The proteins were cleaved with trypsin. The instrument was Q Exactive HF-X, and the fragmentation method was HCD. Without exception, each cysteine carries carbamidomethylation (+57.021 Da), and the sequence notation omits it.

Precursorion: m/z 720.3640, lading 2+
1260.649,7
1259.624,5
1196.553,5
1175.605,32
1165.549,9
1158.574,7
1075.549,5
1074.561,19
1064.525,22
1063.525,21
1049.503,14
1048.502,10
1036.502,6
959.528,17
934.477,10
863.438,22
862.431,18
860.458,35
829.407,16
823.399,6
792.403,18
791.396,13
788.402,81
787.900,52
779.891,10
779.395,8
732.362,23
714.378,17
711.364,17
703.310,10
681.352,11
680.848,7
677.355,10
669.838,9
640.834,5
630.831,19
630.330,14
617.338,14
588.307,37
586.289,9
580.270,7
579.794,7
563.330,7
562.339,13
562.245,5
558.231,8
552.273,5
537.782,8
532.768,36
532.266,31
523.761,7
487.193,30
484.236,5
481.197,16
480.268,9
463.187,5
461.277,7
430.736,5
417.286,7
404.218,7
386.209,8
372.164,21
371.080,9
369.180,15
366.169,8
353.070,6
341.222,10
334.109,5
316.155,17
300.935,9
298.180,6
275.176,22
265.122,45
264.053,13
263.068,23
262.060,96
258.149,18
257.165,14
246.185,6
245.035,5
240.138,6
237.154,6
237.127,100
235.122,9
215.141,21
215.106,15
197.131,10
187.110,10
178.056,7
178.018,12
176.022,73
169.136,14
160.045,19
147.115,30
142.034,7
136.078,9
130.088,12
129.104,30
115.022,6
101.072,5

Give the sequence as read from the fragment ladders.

The precursor, m/z 720.3640 with charge state 2+, has neutral mass 1438.713 Da.

y ions in order from the C-terminus, measured from water plus a proton (19.018):
y1 147.115: +128.097 = K
y2 275.176: +128.061 = Q
y3 404.218: +129.042 = E
y5 617.338: +213.120 = a mass that would fit G + R, or N + V
y6 732.362: +115.024 = D
y7 860.458: +128.096 = K
y8 959.528: +99.070 = V
y9 1074.561: +115.033 = D
y10 1175.605: +101.044 = T
The gap from the last y ion to the whole peptide (MH+) is 264.12, which corresponds to a mass that would fit T + Y

With a proton (1.007) as the starting point, the b ladder from the N-terminus reads:
b2 265.122: +264.115 = a mass that would fit T + Y
b3 366.169: +101.047 = T
b4 481.197: +115.028 = D
b5 580.270: +99.073 = V
b7 823.399: +243.129 = a mass that would fit D + K, or R + S
b9 1036.502: +213.103 = a mass that would fit G + R, or N + V
b10 1165.549: +129.047 = E
Spacing between the final b ion and MH+ minus water: 256.16 = a mass that would fit K + Q

Together the steps give [264.115 Da]TDVKD[213.103 Da]EQK, with each open stretch written as its mass.

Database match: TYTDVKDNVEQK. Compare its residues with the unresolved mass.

264.115 = TY (calculated 264.111)
213.103 = NV (calculated 213.111)
The peptide's calculated mass is 1438.694 Da.

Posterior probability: 99%
Fragment annotation: {"101.072": "Q immonium", "129.104": "y1-H2O", "130.088": "y1-NH3", "136.078": "Y immonium", "147.115": "y1", "237.127": "a2", "257.165": "y2-H2O", "258.149": "y2-NH3", "265.122": "b2", "275.176": "y2", "316.155": "int(TDV)", "366.169": "b3", "386.209": "y3-H2O", "404.218": "y3", "430.736": "y7++", "463.187": "b4-H2O", "480.268": "y8++", "481.197": "b4", "537.782": "y9++", "552.273": "a5", "579.794": "y10-NH3++", "580.270": "b5", "588.307": "y10++", "617.338": "y5", "669.838": "y11++", "711.364": "precursor-H2O++", "732.362": "y6", "823.399": "b7", "860.458": "y7", "959.528": "y8", "1036.502": "b9", "1074.561": "y9", "1158.574": "y10-NH3", "1165.549": "b10", "1175.605": "y10"}
Apparently also in the isolation window: EIM(+15.99)DAANDTGASVK [z=2] - y2 246.185, y5 461.277, y7 677.355, y8 791.396, y11 1048.502